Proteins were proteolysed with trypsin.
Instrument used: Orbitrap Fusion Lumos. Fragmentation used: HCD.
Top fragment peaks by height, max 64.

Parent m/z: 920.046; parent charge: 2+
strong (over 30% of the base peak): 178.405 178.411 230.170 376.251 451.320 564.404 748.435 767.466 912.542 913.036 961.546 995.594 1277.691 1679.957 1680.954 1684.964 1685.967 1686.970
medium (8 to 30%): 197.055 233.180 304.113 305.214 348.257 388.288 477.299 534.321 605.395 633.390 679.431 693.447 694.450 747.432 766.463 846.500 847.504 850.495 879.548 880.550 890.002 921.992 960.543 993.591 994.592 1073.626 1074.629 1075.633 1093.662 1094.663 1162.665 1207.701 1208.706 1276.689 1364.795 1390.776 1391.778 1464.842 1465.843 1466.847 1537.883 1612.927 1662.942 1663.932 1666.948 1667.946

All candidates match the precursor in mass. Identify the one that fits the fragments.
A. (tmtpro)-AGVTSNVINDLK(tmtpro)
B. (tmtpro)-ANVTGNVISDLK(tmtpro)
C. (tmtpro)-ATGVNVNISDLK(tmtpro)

Choice C ((tmtpro)-ATGVNVNISDLK(tmtpro)). Totals of matched b and y ions: 5 for A, 9 for B and 14 for C.

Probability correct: 0.99
Peak identities:
* 305.214 = cleaved tag
* 348.257 = a1
* 376.251 = b1
* 451.320 = y1
* 477.299 = b2
* 534.321 = b3
* 564.404 = y2
* 605.395 = a4
* 633.390 = b4
* 679.431 = y3
* 747.432 = b5
* 766.463 = y4
* 846.500 = b6
* 879.548 = y5
* 960.543 = b7
* 993.591 = y6
* 1073.626 = b8
* 1075.633 = y7-NH3